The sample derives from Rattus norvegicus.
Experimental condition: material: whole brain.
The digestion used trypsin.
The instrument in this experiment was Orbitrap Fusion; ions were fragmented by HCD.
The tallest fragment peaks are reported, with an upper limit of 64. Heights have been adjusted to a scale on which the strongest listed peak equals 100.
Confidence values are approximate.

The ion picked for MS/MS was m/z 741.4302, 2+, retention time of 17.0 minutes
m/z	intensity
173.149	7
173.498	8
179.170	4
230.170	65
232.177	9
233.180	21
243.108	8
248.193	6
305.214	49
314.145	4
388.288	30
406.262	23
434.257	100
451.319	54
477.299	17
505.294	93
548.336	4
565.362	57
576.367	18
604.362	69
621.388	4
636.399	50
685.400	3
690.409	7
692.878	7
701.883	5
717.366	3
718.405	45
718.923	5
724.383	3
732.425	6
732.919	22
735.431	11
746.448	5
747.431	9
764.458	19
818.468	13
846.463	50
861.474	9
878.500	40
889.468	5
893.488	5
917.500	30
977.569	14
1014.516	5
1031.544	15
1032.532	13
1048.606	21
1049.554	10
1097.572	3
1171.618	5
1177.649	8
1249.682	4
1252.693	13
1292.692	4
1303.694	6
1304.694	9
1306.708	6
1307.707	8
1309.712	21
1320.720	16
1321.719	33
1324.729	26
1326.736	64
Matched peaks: y1 +K(+304.21) (451.319), y2 +N (565.362), y3 +A (636.399), y4 +Q (764.458), y5 +N (878.500), y6 +V (977.569), y7 +A (1048.606), b1 +(+304.21)-E (434.257), b2 +A (505.294), b3 +V (604.362), b4 +N (718.405), b5 +Q (846.463), b6 +A (917.500), b7 +N (1031.544), y2-NH3 (548.336), y4-H2O (746.448), y4-NH3 (747.431), y5-NH3 (861.474), b7-NH3 (1014.516), a1 (406.262), a2 (477.299), a3 (576.367), a4 (690.409), a5 (818.468), parent-H2O 2+ (732.425), parent-NH3 2+ (732.919), int. NQ (243.108), int. NQA (314.145), tag ion (305.214)
Peptide candidates: {"(+304.21)-EAVNQANK(+304.21)": "high, 99%"}
Formula: C51[13C]14H110N14[15N]4O20 | Precursor mass error: -2.5 ppm | Backbone bonds with an ion: 7 of 7 | Order not shown by the fragments: none